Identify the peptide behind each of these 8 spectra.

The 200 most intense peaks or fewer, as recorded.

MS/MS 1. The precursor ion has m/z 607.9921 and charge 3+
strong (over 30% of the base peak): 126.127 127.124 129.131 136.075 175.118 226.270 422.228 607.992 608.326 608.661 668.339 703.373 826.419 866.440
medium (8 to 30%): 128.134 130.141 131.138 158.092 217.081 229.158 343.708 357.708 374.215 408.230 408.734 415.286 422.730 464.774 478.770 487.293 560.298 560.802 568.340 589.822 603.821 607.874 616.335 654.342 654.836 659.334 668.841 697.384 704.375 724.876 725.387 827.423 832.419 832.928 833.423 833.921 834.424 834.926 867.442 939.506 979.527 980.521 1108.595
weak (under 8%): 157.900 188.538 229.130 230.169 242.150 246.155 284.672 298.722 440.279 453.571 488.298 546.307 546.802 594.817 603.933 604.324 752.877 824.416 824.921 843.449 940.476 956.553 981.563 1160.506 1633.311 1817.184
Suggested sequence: (+229.16)-ARQEELYSELQAR (confident)
Fragment ions:
ion	m/z
precursor^3+ M+1	608.326
precursor^3+	607.992
imm(Y)	136.075
y7	866.440
precursor^3+ M+2	608.661
y6	703.373
y1	175.118
b9^2+	668.339
b5^2+	422.228
reporter	126.127
reporter	129.131
reporter	127.124
b5-NH3	826.419
b7^2+	560.298
b8^2+	603.821
y4	487.293
reporter	128.134
reporter	130.141
y8	979.527
reporter	131.138
y6 M+1	704.375
y1-NH3	158.092
b9^2+ M+1	668.841
b4-NH3	697.384
b3-NH3	568.340
b5^2+ M+1	422.730
y7 M+1	867.442
b4^2+	357.708
b9-H2O^2+	659.334
b2^2+	229.158
b10^2+	724.876
b6^2+	478.770
y3	374.215
b6-NH3	939.506
b5-NH3 M+1	827.423
b7^2+ M+1	560.802
y5	616.335
int. SE	217.081
y2	246.155
b3-NH3^2+	284.672
tag ion	230.169
y2-NH3	229.130
b5	843.449
b2-NH3	440.279
b12^2+	824.416
b8^2+ M+1	604.324
b12^2+ M+1	824.921
b8-H2O^2+	594.817
b6	956.553
int. LQ	242.150
y12-NH3^2+	752.877
y4 M+1	488.298

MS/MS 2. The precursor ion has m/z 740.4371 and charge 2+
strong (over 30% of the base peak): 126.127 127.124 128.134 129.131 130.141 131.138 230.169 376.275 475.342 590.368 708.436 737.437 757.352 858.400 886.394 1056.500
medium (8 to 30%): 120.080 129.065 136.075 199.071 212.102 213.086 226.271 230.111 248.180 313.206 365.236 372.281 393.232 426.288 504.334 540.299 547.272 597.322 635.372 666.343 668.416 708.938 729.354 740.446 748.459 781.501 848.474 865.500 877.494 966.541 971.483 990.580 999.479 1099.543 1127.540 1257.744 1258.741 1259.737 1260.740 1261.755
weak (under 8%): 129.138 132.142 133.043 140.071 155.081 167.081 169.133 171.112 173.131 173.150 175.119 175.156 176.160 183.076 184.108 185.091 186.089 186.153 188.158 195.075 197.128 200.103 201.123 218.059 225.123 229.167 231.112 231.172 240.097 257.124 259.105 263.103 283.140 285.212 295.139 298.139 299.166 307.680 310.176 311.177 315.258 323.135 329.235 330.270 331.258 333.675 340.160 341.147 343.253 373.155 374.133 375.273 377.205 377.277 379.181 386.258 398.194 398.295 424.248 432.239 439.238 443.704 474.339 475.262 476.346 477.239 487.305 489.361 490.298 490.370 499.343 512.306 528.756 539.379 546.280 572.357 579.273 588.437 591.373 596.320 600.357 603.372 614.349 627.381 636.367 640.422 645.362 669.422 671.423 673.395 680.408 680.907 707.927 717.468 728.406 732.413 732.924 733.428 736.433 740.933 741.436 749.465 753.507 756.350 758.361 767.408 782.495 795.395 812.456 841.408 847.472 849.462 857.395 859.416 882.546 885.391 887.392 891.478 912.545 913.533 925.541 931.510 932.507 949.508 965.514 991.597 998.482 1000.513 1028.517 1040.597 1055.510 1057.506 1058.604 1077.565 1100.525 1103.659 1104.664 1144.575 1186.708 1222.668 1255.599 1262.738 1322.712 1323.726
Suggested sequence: (+229.16)-M(+15.99)ILEIMQK(+229.16) (fairly confident)
Fragment ions:
ion	m/z
reporter	130.141
reporter	126.127
tag ion	230.169
reporter	128.134
reporter	127.124
reporter	129.131
reporter	131.138
y1	376.275
precursor-CH4SO^2+	708.436
precursor-CH4SO^2+ M+1	708.938
b4-CH4SO	668.416
y3	635.372
b5-CH4SO	781.501
y4	748.459
y5	877.494
y2	504.334
b2-CH4SO	426.288
y6	990.580
y1 M+1	377.277
b6-CH4SO	912.545
y7	1103.659
tag ion M+1	231.172
reporter	129.138
b1	377.205
b7-CH4SO	1040.597
b4	732.413
b4-CH4SO M+1	669.422
y7 M+1	1104.664
reporter M+1	132.142
y4 M+1	749.465
b3	603.372
y2-NH3	487.305

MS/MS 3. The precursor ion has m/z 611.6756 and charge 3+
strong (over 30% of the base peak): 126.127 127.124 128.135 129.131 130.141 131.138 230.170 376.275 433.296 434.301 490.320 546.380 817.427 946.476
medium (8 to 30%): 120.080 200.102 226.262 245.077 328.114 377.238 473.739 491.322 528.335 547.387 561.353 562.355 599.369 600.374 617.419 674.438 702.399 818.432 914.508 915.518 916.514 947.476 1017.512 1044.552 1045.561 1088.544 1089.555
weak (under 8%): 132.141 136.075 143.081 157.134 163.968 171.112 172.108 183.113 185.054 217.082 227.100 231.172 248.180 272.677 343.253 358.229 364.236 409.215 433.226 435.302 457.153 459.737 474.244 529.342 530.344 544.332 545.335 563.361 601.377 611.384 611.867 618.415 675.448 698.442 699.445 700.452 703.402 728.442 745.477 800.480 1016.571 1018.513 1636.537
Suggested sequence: (+229.16)-FLPDDEAAQALGK(+229.16) (confident)
Fragment ions:
ion	m/z
y2	433.296
b5	817.427
reporter	127.124
reporter	128.135
reporter	126.127
reporter	130.141
b2	490.320
reporter	129.131
y3	546.380
tag ion	230.170
reporter	131.138
y2 M+1	434.301
b6	946.476
y1	376.275
y4	617.419
b4	702.399
imm(F)	120.080
b7	1017.512
int. DE	245.077
b5 M+1	818.432
b6 M+1	947.476
int. AQ	200.102
b1	377.238
int. PDD	328.114
b2 M+1	491.322
b8	1088.544
b8 M+1	1089.555
y3 M+1	547.387
int. DE-CO	217.082
y2 M+2	435.302
b4 M+1	703.402
y5	745.477
b7 M+1	1018.513
y5-NH3	728.442
int. PDDE	457.153
int. AQ-CO	172.108
reporter M+1	132.141
tag ion M+1	231.172
int. AA	143.081
int. LG	171.112

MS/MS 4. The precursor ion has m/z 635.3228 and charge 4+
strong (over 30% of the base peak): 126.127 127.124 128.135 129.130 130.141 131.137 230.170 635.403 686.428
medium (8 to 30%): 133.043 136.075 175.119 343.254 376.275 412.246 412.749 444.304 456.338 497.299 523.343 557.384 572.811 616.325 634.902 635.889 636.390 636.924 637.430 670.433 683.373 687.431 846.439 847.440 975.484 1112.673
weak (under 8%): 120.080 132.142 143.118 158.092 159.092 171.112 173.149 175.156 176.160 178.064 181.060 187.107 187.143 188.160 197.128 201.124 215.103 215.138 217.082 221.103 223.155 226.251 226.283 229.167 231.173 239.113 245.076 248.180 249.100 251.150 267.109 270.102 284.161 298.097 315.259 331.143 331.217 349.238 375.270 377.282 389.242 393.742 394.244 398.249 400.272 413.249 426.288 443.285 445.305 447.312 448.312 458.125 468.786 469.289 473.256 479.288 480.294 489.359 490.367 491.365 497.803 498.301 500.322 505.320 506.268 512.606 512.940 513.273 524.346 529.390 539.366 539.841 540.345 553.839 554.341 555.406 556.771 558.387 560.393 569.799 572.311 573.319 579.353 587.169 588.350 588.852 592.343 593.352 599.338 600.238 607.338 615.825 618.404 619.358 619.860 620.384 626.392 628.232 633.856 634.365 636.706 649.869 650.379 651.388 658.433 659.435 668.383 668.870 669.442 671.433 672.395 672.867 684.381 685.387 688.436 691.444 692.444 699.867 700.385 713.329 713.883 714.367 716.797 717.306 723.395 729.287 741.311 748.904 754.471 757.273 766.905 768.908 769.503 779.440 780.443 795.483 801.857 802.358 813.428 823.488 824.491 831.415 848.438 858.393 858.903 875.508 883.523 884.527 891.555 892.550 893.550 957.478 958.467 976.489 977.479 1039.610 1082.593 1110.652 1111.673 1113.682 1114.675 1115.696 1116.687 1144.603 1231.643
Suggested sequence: (+229.16)-ITLEHLGIC(+57.02)C(+57.02)HEYC(+57.02)FK(+229.16) (confident)
Fragment ions:
ion	m/z
reporter	126.127
reporter	128.135
b4	686.428
reporter	130.141
reporter	127.124
reporter	129.130
reporter	131.137
tag ion	230.170
y1	376.275
b5^2+	412.246
y4	846.439
y3	683.373
b4 M+1	687.431
y2	523.343
b3	557.384
b7^2+	497.299
b2	444.304
b5^2+ M+1	412.749
b1	343.254
imm(C(cam))	133.043
y5	975.484
y4 M+1	847.440
imm(Y)	136.075
imm(F)	120.080
tag ion M+1	231.173
a4	658.433
b7^2+ M+1	497.803
y3 M+1	684.381
b5	823.488
y1 M+1	377.282
b8^2+	553.839
y10^2+ M+1	802.358
y5 M+1	976.489
int. EH	267.109
a1	315.259
b4 M+2	688.436
y8^2+	716.797
b5 M+1	824.491
y2 M+1	524.346
b3 M+1	558.387
int. HL-CO	223.155
reporter M+1	132.142
y6^2+	556.771
b6^2+	468.786
y10^2+	801.857
y4 M+2	848.438
a3	529.390
int. HL	251.150
b8^2+ M+1	554.341
int. GIC(+57.02)	331.143
y5-H2O	957.478
int. EH-H2O	249.100
int. C(+57.02)H	298.097
y3 M+2	685.387
int. C(+57.02)C(+57.02)HE	587.169
int. LG-CO	143.118
int. TL-CO	187.143
y11^2+	858.393
b2 M+1	445.305
b6^2+ M+1	469.289
b5^2+ M+2	413.249
int. C(+57.02)H-CO	270.102
int. LG	171.112
int. TL	215.138
int. C(+57.02)C(+57.02)H	458.125
a4 M+1	659.435
int. EH-CO	239.113
b7^2+ M+2	498.301
int. TL-H2O	197.128
b2-H2O	426.288

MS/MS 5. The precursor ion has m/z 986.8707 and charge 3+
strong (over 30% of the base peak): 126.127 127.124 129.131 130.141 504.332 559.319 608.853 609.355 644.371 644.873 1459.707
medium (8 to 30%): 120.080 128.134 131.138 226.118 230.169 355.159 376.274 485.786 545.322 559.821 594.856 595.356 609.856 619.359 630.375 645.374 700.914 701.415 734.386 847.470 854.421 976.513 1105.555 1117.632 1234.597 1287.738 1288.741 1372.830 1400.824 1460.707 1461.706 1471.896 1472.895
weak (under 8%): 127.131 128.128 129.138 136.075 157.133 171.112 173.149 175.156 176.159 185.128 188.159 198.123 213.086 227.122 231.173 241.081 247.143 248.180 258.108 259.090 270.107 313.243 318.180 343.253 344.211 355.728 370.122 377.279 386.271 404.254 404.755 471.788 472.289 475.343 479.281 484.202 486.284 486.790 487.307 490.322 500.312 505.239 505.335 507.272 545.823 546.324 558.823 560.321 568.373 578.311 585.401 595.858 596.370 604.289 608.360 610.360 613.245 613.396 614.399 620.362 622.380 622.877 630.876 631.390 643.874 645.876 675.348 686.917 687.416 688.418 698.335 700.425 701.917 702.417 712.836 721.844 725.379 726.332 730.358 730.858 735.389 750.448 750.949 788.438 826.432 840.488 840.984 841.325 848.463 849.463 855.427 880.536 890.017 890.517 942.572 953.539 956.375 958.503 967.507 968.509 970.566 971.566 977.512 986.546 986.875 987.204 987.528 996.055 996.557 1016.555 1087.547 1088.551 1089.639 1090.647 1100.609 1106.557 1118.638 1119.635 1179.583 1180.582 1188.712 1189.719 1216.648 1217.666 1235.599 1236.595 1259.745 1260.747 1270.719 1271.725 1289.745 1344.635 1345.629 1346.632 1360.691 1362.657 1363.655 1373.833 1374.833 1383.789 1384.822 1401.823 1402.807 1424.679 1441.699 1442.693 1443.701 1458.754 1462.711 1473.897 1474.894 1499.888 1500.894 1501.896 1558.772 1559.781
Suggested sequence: (+229.16)-RNIPPYFVALVPQEEELDDQK(+229.16) (confident)
Fragment ions:
ion	m/z
b9^2+	644.371
b8^2+	608.853
b9^2+ M+1	644.873
b7^2+	559.319
b8^2+ M+1	609.355
y10	1459.707
reporter	127.124
y2	504.332
reporter	126.127
reporter	129.131
reporter	130.141
reporter	128.134
tag ion	230.169
b7^2+ M+1	559.821
a11	1471.896
y10 M+1	1460.707
reporter	131.138
b10^2+	700.914
b9^2+ M+2	645.374
y3	619.359
a11 M+1	1472.895
y1	376.274
y4	734.386
int. PQ	226.118
b6^2+	485.786
b10^2+ M+1	701.415
imm(F)	120.080
y5	847.470
b9	1287.738
b7	1117.632
a10	1372.830
b8^2+ M+2	609.856
y8	1234.597
b10	1400.824
y6	976.513
int. PQE	355.159
y7	1105.555
y10 M+2	1461.706
b9 M+1	1288.741
b6	970.566
b3	613.396
a10 M+1	1373.833
a11 M+2	1473.897
b6^2+ M+1	486.284
b7^2+ M+2	560.321
b10 M+1	1401.823
b11	1499.888
b7 M+1	1118.638
a9	1259.745
y2 M+1	505.335
a3	585.401
b11 M+1	1500.894
b5^2+	404.254
int. PQ-CO	198.123
b3-NH3	596.370
y2-NH3	487.307
y8 M+1	1235.599
b10^2+ M+2	701.917
y4 M+1	735.389
y3 M+1	620.362
int. PQEE	484.202
a7	1089.639
y7 M+1	1106.557
y10^2+	730.358
y9-NH3	1345.629
a9 M+1	1260.747
b2	500.312
b4^2+	355.728
y10-H2O	1441.699
y10-H2O M+1	1442.693
y6 M+1	977.512
b6 M+1	971.566
int. PQEEE	613.245
b9^2+ M+3	645.876
y9	1362.657
a6	942.572
y10^2+ M+1	730.858
a10 M+2	1374.833
imm(Y)	136.075
int. PPYFVA	675.348
b11^2+	750.448
y1 M+1	377.279
int. EE-H2O	241.081
y11	1558.772
b9 M+2	1289.745
b11^2+ M+1	750.949
y7-H2O	1087.547
y6-H2O	958.503
a7 M+1	1090.647
b5^2+ M+1	404.755
y9-NH3 M+1	1346.632
tag ion M+1	231.173
b6-NH3	953.539
b1	386.271
int. QE	258.108
int. EE	259.090
y9 M+1	1363.655
b3 M+1	614.399
int. AL-CO	157.133
b9-NH3	1270.719
b7 M+2	1119.635
y10-H2O M+2	1443.701
b8^2+ M+3	610.360
int. FV	247.143
int. PPYF	505.239
y10-NH3^2+	721.844
b7-NH3	1100.609
reporter	129.138
reporter	128.128
b11 M+2	1501.896
int. FVA	318.180
int. PQ M+1	227.122
int. PQEEEL	726.332
b6^2+ M+2	486.790
int. AL	185.128
b10-NH3	1383.789
b10^2+ M+3	702.417
y10 M+3	1462.711
int. VA	171.112
y9-H2O	1344.635
reporter	127.131
y8 M+2	1236.595
y11 M+1	1559.781
y7-H2O M+1	1088.551
b9-NH3 M+1	1271.725
a11 M+3	1474.894

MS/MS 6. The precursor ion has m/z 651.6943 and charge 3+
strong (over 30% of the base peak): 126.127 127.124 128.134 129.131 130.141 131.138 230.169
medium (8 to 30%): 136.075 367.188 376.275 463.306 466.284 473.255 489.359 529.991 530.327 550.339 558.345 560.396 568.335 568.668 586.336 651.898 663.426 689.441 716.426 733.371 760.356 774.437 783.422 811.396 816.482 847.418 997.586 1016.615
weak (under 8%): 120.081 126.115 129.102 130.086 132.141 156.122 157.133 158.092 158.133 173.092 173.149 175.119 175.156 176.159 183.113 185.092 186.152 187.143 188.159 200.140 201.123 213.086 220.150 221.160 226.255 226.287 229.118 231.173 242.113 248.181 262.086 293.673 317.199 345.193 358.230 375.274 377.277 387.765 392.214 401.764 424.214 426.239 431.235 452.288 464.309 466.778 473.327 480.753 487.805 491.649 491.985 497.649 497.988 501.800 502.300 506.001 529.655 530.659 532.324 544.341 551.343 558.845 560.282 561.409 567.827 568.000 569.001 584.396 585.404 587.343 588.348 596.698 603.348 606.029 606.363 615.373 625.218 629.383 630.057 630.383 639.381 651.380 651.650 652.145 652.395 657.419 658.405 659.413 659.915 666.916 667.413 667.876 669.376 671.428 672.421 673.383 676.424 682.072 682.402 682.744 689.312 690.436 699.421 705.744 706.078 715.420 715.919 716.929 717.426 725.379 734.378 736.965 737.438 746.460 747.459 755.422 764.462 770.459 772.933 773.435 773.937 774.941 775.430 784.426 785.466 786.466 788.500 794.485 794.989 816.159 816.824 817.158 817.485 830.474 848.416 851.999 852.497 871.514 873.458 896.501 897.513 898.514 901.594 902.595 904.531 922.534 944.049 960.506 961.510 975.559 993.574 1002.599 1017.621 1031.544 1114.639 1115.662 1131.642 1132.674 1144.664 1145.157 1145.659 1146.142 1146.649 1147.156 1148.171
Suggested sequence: (+229.16)-QDLM(+15.99)NIAGTTLSSK(+229.16) (confident)
Fragment ions:
ion	m/z
reporter	128.134
reporter	130.141
reporter	127.124
reporter	131.138
reporter	126.127
reporter	129.131
tag ion	230.169
b3-H2O	568.335
y1	376.275
y3	550.339
b3	586.336
b5	847.418
b4	733.371
y2	463.306
y4	663.426
b2	473.255
b5-CH4SO	783.422
a3	558.345
b5 M+1	848.416
y3 M+1	551.343
y1 M+1	377.277
y5	764.462
reporter M+1	132.141
b3 M+1	587.343
y7	922.534
b6	960.506
tag ion M+1	231.173
y8	993.574
b6-CH4SO	896.501
y8-H2O	975.559
b7	1031.544
b1	358.230
b4 M+1	734.378
reporter	126.115
y2 M+1	464.309
b5-CH4SO M+1	784.426
y7-H2O	904.531
y3-H2O	532.324
b4-CH4SO	669.376
y5-H2O	746.460
b6 M+1	961.510

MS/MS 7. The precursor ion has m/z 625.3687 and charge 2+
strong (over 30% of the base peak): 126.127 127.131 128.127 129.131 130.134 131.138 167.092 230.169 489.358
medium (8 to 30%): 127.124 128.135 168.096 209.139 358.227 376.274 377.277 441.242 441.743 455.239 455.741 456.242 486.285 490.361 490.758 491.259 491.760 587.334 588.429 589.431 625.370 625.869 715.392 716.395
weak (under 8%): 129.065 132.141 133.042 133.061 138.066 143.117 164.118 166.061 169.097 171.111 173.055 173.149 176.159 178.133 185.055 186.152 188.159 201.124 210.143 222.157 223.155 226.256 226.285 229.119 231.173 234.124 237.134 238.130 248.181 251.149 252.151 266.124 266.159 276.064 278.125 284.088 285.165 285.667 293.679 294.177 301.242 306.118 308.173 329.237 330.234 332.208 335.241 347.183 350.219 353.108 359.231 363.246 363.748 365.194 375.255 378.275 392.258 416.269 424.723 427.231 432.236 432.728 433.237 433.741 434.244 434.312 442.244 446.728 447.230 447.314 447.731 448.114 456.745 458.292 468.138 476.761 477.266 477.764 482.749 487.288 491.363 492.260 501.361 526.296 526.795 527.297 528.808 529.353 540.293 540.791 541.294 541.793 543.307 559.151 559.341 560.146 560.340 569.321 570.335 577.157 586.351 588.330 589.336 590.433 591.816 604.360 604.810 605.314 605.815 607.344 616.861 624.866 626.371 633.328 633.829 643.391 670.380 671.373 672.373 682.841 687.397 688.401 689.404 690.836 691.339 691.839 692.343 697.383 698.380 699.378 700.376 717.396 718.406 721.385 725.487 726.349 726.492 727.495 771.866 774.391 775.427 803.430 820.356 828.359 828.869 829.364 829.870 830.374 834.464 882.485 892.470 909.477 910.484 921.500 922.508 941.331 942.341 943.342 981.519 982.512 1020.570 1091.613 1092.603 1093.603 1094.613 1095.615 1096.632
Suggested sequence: (+229.16)-VSINC(+57.02)AK(+229.16) (fairly confident)
Fragment ions:
ion	m/z
reporter	126.127
tag ion	230.169
reporter	129.131
reporter	130.134
reporter	131.138
reporter	127.131
reporter	128.127
y1	376.274
reporter	127.124
reporter	128.135
precursor^2+	625.370
precursor^2+ M+1	625.869
y1 M+1	377.277
imm(C(cam))	133.042
b1	329.237
y6	921.500
a1	301.242
y4	721.385
b2	416.269
tag ion M+1	231.173
b4	643.391
y3	607.344
y2	447.314
b3	529.353
precursor^2+ M+2	626.371
a3	501.361
reporter M+1	132.141
b5	803.430
y5	834.464
y6 M+1	922.508
precursor-NH3^2+	616.861
a5	775.427

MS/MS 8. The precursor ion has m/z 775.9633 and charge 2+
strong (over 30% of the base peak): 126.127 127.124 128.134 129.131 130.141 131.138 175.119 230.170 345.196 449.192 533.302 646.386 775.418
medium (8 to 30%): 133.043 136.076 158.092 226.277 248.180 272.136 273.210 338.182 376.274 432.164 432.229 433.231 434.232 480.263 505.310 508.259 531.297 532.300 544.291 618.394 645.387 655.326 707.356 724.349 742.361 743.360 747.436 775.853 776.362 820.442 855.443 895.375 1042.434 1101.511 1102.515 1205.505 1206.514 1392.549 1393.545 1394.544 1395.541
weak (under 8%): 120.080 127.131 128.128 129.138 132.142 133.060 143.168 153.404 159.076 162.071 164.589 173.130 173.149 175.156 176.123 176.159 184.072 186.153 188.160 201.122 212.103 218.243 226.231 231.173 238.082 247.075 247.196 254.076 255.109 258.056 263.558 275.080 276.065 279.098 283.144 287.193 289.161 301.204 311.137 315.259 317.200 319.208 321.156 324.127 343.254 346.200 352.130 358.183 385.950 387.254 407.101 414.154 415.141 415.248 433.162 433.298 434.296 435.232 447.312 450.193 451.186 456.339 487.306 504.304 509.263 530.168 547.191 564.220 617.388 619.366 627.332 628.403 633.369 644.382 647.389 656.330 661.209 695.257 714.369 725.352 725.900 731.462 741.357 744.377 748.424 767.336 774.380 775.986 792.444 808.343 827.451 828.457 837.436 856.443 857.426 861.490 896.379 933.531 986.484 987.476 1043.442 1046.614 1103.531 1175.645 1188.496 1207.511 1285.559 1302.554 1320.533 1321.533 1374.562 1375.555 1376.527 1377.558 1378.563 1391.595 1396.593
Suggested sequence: (+229.16)-GQEYLILEK(+229.16) (fairly confident)
Fragment ions:
ion	m/z
reporter	130.141
reporter	128.134
reporter	131.138
reporter	126.127
reporter	127.124
reporter	129.131
tag ion	230.170
y3	618.394
y1	376.274
y2	505.310
imm(Y)	136.076
b4	707.356
b5	820.442
b3	544.291
reporter	129.138
b6	933.531
reporter M+1	132.142
tag ion M+1	231.173
reporter	128.128
reporter	127.131
b7	1046.614
b2	415.248
b8	1175.645
a2	387.254
y2-H2O	487.306
a5	792.444
b1	287.193

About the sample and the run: Sample organism: Homo sapiens. Experimental condition: strain: SaOS-2; material: osteosarcoma cells; tmt mix: MST4 overexpression and empty vector control, three replicates each. Digestion protease: trypsin. Setup: Orbitrap Fusion, HCD.